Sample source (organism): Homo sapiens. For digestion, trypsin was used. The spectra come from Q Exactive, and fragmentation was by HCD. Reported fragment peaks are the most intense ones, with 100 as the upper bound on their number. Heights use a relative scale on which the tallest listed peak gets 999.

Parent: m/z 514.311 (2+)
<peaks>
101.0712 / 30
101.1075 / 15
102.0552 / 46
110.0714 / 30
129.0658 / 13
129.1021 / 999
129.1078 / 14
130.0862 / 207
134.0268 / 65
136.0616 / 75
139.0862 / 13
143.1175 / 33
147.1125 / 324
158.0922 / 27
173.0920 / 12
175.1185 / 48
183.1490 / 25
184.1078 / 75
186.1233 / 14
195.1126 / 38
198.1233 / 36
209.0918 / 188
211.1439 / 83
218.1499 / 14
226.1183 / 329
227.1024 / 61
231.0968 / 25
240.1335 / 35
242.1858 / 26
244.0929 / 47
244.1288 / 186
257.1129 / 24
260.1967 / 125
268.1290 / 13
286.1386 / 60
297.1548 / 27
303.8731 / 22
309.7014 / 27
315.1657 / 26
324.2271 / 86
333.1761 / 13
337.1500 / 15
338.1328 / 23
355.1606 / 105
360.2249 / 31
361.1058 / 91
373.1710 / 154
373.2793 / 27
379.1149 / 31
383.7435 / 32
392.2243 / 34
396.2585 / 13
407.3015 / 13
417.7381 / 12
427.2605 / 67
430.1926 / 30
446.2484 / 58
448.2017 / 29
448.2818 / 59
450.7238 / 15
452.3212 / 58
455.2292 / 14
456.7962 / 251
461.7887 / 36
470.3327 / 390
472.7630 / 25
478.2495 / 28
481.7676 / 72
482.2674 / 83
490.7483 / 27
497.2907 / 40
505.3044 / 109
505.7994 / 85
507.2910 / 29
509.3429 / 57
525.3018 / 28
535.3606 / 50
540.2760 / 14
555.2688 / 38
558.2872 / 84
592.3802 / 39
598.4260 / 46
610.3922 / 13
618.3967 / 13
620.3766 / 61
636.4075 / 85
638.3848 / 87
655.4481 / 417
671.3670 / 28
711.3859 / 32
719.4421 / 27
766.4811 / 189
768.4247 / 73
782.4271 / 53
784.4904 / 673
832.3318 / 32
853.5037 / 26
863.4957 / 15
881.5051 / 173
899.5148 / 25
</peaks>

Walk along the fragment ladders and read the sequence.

The precursor sits at m/z 514.311 with charge 2+, so the neutral mass is 1026.607 Da.

y ladder from the C-terminus, baseline water + proton = 19.018:
y1 147.1125: +128.0947 = K
y2 260.1967: +113.0842 = L/I
y3 373.2793: +113.0826 = L/I
y4 470.3327: +97.0534 = P
y5 598.4260: +128.0933 = K
y6 655.4481: +57.0221 = G
y7 784.4904: +129.0423 = E
Interval from the last y ion to the full peptide (MH+): 243.12 = a gap that may be D + K, or R + S (this step gives no order)

b series, read from the N-terminus, starting from a proton (1.007):
b2 244.1288: +243.1215 = a gap that may be D + K, or R + S (this step gives no order)
b3 373.1710: +129.0422 = E
b4 430.1926: +57.0216 = G
b5 558.2872: +128.0946 = K
b7 768.4247: +210.1375 = a gap that may be L/I + P (this step gives no order)
b8 881.5051: +113.0804 = L/I
End of the b ladder to MH+ - H2O: 128.10 = K

Reading, N- to C-terminus: (243.1215 Da)EGKPLLK (unresolved stretches are given as masses). I and L are not distinguished.

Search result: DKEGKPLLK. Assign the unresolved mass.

243.1215 Da is DK, whose residues add up to 243.122.
The peptide's calculated mass is 1026.607 Da.

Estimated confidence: 0.99
Identified fragments:
| m/z | ion |
|---|---|
| 147.1125 | y1 |
| 260.1967 | y2 |
| 373.2793 | y3 |
| 470.3327 | y4 |
| 598.4260 | y5 |
| 655.4481 | y6 |
| 784.4904 | y7 |
| 456.7962 | y8++ |
| 244.1288 | b2 |
| 373.1710 | b3 |
| 430.1926 | b4 |
| 558.2872 | b5 |
| 768.4247 | b7 |
| 881.5051 | b8 |
| 129.1021 | y1-H2O |
| 130.0862 | y1-NH3 |
| 242.1858 | y2-H2O |
| 452.3212 | y4-H2O |
| 766.4811 | y7-H2O |
| 383.7435 | y7-H2O++ |
| 448.2818 | y8-NH3++ |
| 226.1183 | b2-H2O |
| 227.1024 | b2-NH3 |
| 355.1606 | b3-H2O |
| 540.2760 | b5-H2O |
| 863.4957 | b8-H2O |
| 505.3044 | prec-H2O++ |
| 505.7994 | prec-NH3++ |
| 183.1490 | internal PL-CO |
| 186.1233 | internal GK |
| 211.1439 | internal PL |
| 297.1548 | internal KEG-H2O |
| 315.1657 | internal KEG |
| 324.2271 | internal PLL |
| 396.2585 | internal GKPL |
| 101.1075 | immonium K |
| 102.0552 | immonium E |